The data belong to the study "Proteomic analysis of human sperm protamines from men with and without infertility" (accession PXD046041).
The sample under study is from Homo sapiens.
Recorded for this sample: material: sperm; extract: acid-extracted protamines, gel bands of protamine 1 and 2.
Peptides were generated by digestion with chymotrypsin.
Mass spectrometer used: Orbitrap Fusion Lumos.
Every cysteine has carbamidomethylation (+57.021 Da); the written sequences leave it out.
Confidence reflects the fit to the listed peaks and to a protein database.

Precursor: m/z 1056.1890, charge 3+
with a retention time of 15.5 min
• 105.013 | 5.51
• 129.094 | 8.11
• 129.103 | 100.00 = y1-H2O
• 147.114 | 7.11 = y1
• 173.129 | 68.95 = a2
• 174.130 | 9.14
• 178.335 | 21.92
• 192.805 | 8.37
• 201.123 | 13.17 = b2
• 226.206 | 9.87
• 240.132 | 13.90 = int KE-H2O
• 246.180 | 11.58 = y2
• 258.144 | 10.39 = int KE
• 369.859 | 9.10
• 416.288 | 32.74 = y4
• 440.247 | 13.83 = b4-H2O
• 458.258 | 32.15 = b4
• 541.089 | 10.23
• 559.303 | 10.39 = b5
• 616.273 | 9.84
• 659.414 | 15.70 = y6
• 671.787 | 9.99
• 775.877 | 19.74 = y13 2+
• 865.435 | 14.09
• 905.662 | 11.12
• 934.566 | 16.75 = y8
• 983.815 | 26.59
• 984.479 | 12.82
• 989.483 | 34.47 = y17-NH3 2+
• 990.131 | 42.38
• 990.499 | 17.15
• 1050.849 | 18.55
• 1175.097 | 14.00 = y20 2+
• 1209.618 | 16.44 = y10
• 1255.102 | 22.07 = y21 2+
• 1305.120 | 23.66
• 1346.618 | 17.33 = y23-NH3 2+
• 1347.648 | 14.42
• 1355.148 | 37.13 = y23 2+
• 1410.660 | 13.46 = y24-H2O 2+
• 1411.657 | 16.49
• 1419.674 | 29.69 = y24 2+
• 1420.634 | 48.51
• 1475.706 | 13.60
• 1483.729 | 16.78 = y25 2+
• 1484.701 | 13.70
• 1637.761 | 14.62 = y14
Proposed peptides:
  TVKETVCPRTTQQSPEDCDFKKDGLVK (99%)
PTMs: only the fixed ones
Elemental formula: C133H220N38O47S2
Theoretical neutral mass: 3165.5434 Da
Mass error: +0.5 ppm
Backbone bonds with an ion: 14 of 26